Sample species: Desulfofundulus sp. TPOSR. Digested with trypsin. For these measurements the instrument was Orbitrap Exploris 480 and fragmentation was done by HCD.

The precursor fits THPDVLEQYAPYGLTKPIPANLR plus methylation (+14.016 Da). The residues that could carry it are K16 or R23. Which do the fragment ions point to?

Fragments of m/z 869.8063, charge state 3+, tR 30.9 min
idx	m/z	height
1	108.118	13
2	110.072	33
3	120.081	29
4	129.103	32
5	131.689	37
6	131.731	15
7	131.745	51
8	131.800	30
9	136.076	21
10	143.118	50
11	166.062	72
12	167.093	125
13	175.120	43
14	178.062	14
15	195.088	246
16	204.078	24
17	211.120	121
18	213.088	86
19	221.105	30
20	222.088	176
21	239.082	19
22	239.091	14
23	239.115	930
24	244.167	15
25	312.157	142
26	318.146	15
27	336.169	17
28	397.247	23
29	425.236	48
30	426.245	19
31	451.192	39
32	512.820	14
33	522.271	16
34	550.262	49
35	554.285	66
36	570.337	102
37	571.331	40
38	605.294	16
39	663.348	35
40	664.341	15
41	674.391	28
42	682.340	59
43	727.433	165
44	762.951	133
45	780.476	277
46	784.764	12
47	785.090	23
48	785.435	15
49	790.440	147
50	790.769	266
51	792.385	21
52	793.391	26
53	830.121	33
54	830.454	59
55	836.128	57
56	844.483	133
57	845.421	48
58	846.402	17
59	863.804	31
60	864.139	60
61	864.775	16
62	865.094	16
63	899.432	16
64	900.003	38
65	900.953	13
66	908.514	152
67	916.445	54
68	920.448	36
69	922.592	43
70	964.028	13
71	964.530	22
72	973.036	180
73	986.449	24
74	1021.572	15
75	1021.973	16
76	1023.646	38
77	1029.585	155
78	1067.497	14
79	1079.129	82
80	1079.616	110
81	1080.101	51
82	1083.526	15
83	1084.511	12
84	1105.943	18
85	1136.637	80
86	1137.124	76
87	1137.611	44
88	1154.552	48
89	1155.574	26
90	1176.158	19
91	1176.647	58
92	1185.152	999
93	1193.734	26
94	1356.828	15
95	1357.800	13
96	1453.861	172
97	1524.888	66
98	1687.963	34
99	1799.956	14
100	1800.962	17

Ion evidence (y1 at 175.120, y5 at 570.337 and y7 at 780.476) fits K16, not R23. THPDVLEQYAPYGLTK(me)PIPANLR, modified at K16.

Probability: 0.90
Annotation: 175.12: y1 +R; 570.34: y5; 780.48: y7 +PI; 922.59: y8 +K(me); 1023.65: y9 +T; 1193.73: y11 +GL; 1453.86: y13 +PY; 727.43: y13++; 1524.89: y14 +A; 762.95: y14++; 1687.96: y15 +Y; 844.48: y15++; 908.51: y16++ +Q; 973.04: y17++ +E; 1029.59: y18++ +L; 1136.64: y20++ +DV; 1185.15: y21++ +P; 790.44: y21+++; 836.13: y22+++ +H; 239.12: b2 +TH; 336.17: b3 +P; 451.19: b4 +D; 550.26: b5 +V; 663.35: b6 +L; 792.39: b7 +E; 920.45: b8 +Q; 1083.53: b9 +Y; 1154.55: b10 +A; 900.00: y16-NH3++; 964.03: y17-H2O++; 964.53: y17-NH3++; 1176.16: y21-H2O++; 1176.65: y21-NH3++; 221.11: b2-H2O; 211.12: a2; 522.27: a5; 863.80: prec-H2O+++; 864.14: prec-NH3+++; 213.09: int(PD); 244.17: int(TK(me)); 312.16: int(PDV); 318.15: int(PYG); 554.29: int(PDVLE); 674.39: int(PYGLTK(me)); 682.34: int(PDVLEQ); 110.07: immonium H; 136.08: immonium Y; 790.77: y21+++ isotope